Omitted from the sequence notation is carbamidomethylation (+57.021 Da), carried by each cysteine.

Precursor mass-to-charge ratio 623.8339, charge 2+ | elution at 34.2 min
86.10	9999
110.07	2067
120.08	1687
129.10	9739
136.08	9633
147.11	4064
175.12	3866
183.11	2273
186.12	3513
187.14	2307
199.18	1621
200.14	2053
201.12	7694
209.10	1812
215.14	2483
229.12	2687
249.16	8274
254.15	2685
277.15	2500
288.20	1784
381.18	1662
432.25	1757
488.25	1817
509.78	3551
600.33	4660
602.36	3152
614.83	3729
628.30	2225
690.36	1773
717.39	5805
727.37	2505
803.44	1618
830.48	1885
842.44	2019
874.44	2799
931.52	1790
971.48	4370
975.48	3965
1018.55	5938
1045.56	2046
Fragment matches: 175.12 [y1 +R]; 432.25 [y3 +KE]; 602.36 [y5 +AV]; 717.39 [y6 +D]; 830.48 [y7 +L]; 931.52 [y8 +T]; 1018.55 [y9 +S]; 509.78 [y9++]; 229.12 [b2 +EV]; 201.12 [a2]; 614.83 [prec-H2O++]; 86.10 [imm L/I]
Plausible peptides:
- EVSTLDAVKER (very high)
Bonds covered: 7 of 10

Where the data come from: Protease used: trypsin.